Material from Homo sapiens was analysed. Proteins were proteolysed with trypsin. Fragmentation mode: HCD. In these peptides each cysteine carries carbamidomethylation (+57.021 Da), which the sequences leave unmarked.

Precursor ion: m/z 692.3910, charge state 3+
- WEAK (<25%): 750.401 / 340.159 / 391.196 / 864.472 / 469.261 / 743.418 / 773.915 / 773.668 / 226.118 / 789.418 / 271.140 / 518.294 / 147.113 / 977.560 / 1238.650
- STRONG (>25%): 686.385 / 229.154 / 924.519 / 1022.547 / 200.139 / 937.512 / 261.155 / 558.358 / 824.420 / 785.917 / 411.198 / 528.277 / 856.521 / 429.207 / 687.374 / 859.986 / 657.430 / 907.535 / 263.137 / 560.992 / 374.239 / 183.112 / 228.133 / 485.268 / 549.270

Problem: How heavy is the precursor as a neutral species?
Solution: Neutral mass = 3 × (m/z − 1.00728) = 2074.151 Da.

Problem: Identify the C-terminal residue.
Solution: Lysine (K)

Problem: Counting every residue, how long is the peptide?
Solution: 18 amino acid residues.

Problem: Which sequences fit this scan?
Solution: QVETIRNLVDSYVAIINK
Confidence: 99%

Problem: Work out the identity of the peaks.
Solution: 147.113 y1 | 200.139 a2 | 228.133 b2 | 261.155 y2 | 263.137 int YV | 374.239 y3 | 469.261 b8-NH3 2+ | 518.294 b9-H2O 2+ | 558.358 y5 | 657.430 y6 | 686.385 precursor-H2O 3+ | 750.401 b13-H2O 2+ | 785.917 b14-H2O 2+ | 824.420 b7-NH3 | 859.986 y15 2+ | 907.535 y8 | 924.519 y16 2+ | 937.512 b8-NH3 | 1022.547 y9 | 1238.650 b11-NH3

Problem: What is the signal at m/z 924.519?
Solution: m/z 924.519 = y16 2+; the last 16 residues (ETIRNLVDSYVAIINK), charge 2+.